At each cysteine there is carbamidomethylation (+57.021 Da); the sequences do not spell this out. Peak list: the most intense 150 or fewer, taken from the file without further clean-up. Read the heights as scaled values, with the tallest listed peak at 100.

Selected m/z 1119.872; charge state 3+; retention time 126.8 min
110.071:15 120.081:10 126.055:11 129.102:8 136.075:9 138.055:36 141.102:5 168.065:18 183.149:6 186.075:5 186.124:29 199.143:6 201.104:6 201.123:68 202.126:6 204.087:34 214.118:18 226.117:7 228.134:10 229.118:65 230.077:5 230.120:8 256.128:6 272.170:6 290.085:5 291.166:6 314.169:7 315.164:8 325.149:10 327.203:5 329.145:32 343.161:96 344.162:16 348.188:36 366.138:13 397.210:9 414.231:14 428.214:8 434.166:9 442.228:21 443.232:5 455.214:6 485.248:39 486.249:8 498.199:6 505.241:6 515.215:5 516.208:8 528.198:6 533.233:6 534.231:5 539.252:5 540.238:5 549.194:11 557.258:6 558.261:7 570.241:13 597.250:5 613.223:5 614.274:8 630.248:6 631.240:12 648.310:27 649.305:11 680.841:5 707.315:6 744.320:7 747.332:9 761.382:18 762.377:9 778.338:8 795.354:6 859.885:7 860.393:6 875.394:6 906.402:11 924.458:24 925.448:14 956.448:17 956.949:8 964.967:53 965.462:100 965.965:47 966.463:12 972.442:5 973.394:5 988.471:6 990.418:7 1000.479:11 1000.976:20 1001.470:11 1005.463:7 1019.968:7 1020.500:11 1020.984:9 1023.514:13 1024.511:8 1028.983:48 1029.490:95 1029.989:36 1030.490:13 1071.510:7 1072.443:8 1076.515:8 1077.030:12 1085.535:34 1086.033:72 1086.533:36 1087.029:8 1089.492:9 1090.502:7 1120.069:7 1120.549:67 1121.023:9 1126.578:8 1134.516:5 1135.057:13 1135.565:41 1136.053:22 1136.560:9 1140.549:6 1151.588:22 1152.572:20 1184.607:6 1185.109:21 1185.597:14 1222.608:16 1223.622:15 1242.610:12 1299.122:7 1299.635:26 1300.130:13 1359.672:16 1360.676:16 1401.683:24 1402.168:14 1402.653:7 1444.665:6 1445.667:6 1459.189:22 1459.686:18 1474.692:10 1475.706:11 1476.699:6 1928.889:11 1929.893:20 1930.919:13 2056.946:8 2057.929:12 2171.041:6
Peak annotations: [(110.07, "immonium H"), (120.08, "immonium F"), (129.10, "y1-H2O"), (136.08, "immonium Y"), (186.12, "y2-H2O"), (199.14, "int. VV"), (201.12, "a2"), (202.13, "a2 iso1"), (214.12, "int. NV"), (226.12, "int. GAP"), (228.13, "int. LN"), (229.12, "b2"), (230.08, "int. ND"), (230.12, "b2 iso1"), (291.17, "y3"), (314.17, "int. DVV"), (315.16, "a3"), (325.15, "b3-H2O"), (327.20, "int. LNV"), (329.15, "int. NVD"), (343.16, "b3"), (344.16, "b3 iso1"), (348.19, "y4"), (414.23, "a4"), (428.21, "int. NDVV"), (434.17, "int. DGFN"), (442.23, "b4"), (443.23, "b4 iso1"), (455.21, "int. PLED"), (485.25, "y5"), (486.25, "y5 iso1"), (539.25, "b5-H2O"), (540.24, "b5-NH3"), (557.26, "b5"), (570.24, "int. PLEDD"), (597.25, "b6-NH3"), (614.27, "b6"), (648.31, "y6"), (744.32, "b7-NH3"), (761.38, "y7"), (859.89, "y16^2"), (860.39, "y16^2 iso1"), (875.39, "b8"), (924.46, "y8"), (956.45, "y18-NH3^2"), (956.95, "y18-NH3^2 iso1"), (964.97, "y18^2"), (965.46, "y18^2 iso1"), (965.97, "y18^2 iso2"), (966.46, "y18^2 iso3"), (973.39, "b9-NH3"), (990.42, "b9"), (1000.48, "y19^2"), (1000.98, "y19^2 iso1"), (1001.47, "y19^2 iso2"), (1019.97, "y20-H2O^2"), (1023.51, "y9"), (1024.51, "y9 iso1"), (1028.98, "y20^2"), (1029.49, "y20^2 iso1"), (1029.99, "y20^2 iso2"), (1030.49, "y20^2 iso3"), (1072.44, "b10-NH3"), (1076.52, "y21-H2O^2"), (1077.03, "y21-NH3^2"), (1085.54, "y21^2"), (1086.03, "y21^2 iso1"), (1086.53, "y21^2 iso2"), (1087.03, "y21^2 iso3"), (1089.49, "b10"), (1090.50, "b10 iso1"), (1135.06, "y22^2"), (1151.59, "y11"), (1184.61, "y23^2"), (1222.61, "y12"), (1223.62, "y12 iso1"), (1299.12, "b25^2"), (1359.67, "y13"), (1360.68, "y13 iso1"), (1474.69, "y14"), (1475.71, "y14 iso1"), (1476.70, "y14 iso2"), (1928.89, "y18"), (1929.89, "y18 iso1"), (2056.95, "y20")]
Matches:
1. DLNVDGFNDVVIGAPLEDDHAGAVYIYHGSGK 99%
Molecular formula: C149H221N39O50
Explained intensity: 67%
Backbone bonds with an ion: 24 of 31
Species: Mus musculus
Order not fixed by the main ion series: D1-L2, F7-N8, P15-L16, E17-D18, G22-A23, S30-K32

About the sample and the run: Species: Mus musculus. Experimental condition: genotype: wild type; material: spleen; extract: integral membrane fraction (carbonate-extracted); time: adult. The sample was digested using trypsin.